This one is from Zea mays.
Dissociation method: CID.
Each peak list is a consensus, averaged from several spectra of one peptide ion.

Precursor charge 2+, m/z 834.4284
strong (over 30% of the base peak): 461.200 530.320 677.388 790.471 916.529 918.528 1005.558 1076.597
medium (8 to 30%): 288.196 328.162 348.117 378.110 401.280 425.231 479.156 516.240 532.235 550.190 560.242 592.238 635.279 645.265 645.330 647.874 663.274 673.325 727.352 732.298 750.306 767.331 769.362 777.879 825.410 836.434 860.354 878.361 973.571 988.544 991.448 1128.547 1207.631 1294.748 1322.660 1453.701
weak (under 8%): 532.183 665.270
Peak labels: 288.196 (y2); 328.162 (b3-18); 348.117 (int. TMD); 378.110 (int. MDM); 401.280 (y3); 461.200 (b4); 479.156 (int. TMDM); 530.320 (y4); 592.238 (b5); 635.279 (a6); 645.265 (b6-18); 663.274 (b6); 677.388 (y5); 727.352 (y12^2); 732.298 (b7-18); 750.306 (b7); 769.362 (y13-17^2); 777.879 (y13^2); 790.471 (y6); 825.410 (p-18^2); 860.354 (b8-18); 878.361 (b8); 918.528 (y7); 991.448 (b9); 1005.558 (y8); 1076.597 (y9); 1207.631 (y10); 1322.660 (y11); 1453.701 (y12)
Peptide: ITMDMASQIFEILR - 99%
Intensity explained: 74%